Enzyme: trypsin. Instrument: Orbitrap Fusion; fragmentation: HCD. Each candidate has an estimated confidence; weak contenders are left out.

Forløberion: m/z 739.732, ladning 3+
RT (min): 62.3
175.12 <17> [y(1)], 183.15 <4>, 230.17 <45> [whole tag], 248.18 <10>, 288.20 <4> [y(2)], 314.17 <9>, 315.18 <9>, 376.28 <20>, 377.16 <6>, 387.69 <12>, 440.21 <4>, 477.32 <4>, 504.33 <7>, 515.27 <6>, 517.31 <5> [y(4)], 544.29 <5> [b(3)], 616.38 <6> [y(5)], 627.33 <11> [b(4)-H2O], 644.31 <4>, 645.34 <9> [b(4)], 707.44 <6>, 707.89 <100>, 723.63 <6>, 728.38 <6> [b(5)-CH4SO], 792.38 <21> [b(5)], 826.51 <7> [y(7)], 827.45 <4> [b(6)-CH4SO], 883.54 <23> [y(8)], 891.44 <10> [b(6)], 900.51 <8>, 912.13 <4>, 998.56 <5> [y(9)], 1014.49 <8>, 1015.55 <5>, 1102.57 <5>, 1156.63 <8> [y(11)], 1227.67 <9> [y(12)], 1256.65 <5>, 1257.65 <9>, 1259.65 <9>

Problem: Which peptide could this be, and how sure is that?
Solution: (+229.16)-EGQTM(+15.99)VVAGTDGPIVTQIR [secure]

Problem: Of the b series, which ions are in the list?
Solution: b3, b4, b5 and b6.

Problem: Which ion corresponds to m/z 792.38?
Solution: m/z 792.38 = b(5); the first 5 residues (EGQTM), charge 1+.